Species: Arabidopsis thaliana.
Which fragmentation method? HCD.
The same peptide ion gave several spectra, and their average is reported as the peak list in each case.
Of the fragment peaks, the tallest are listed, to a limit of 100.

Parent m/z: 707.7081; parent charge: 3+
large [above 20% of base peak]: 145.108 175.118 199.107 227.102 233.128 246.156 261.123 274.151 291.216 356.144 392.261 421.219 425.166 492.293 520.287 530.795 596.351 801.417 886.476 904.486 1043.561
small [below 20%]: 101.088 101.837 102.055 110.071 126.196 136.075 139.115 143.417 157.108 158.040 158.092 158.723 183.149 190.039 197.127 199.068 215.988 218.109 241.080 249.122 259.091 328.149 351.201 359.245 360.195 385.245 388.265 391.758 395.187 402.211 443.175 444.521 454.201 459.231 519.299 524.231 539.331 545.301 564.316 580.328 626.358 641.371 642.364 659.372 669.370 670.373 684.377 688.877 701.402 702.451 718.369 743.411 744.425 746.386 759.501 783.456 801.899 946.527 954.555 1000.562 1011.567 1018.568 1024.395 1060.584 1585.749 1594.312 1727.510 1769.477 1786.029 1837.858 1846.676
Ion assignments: [(102.06, "E immonium"), (136.08, "Y immonium"), (145.11, "intact tag"), (157.11, "y1-H2O"), (158.09, "y1-NH3"), (175.12, "y1"), (197.13, "VP internal"), (199.11, "PE-CO internal"), (227.10, "PE internal"), (233.13, "PY-CO internal"), (241.08, "EE-H2O internal"), (246.16, "a1"), (259.09, "EE internal"), (261.12, "PY internal"), (274.15, "b1"), (351.20, "y6++"), (356.14, "PEE internal"), (360.20, "VPY internal"), (421.22, "b2"), (443.18, "PEES internal"), (492.29, "a3"), (520.29, "b3"), (530.80, "y9++"), (580.33, "y10++"), (684.38, "y6-NH3"), (701.40, "y6"), (746.39, "b5"), (801.42, "y14++"), (1043.56, "y9-NH3"), (1060.58, "y9")]
Peptide call: (itraq4)-EFVPEESVPYVGEALRR (confidence 99%)
Molecular formula: C93[13C]3H149N24[15N]O29
Monoisotopic mass: 2120.1024 Da
Matched intensity: 63%
Cleavages seen: 8 of 16
From protein: Uroporphyrinogen decarboxylase 2, chloroplastic (HEME2, O22886)
Location: 161-177
Species: Arabidopsis thaliana
Residues whose order the peaks leave open: P4-E5, E6-S7, P9-V11, G12-R16